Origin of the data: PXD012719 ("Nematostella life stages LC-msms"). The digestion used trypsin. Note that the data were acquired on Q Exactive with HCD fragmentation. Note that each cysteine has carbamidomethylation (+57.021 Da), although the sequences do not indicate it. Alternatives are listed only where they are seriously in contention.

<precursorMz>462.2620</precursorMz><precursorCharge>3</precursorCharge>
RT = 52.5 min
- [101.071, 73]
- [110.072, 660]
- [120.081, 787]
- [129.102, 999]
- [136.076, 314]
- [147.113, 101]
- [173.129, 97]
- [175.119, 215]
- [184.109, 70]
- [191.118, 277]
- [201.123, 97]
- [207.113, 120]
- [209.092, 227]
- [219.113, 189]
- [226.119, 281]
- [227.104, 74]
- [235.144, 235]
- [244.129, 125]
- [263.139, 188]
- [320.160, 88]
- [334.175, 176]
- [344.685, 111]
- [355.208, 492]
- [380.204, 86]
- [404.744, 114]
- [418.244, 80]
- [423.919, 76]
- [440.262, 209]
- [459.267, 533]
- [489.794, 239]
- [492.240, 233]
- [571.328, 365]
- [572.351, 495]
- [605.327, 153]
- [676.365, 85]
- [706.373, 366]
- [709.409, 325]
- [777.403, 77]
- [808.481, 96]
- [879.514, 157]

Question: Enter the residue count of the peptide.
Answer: It has 12 residues.

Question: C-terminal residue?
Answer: Residue: arginine (R).

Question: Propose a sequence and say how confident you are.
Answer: {"DKYVAVHLGQVR": "confident"}

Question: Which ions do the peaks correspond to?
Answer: 110.072 = imm(H) | 459.267 = y4 | 572.351 = y5 | 355.208 = y6++ | 571.328 = y10++ | 709.409 = y6 | 136.076 = imm(Y) | 226.119 = b2-H2O | 489.794 = y9++ | 235.144 = int(YV-CO) | 175.119 = y1 | 440.262 = y8++ | 263.139 = int(YV) | 334.175 = int(YVA) | 879.514 = y8 | 244.129 = b2 | 404.744 = y7++ | 808.481 = y7 | 676.365 = b6 | 423.919 = y11+++ | 227.104 = b2-NH3 | 101.071 = imm(Q)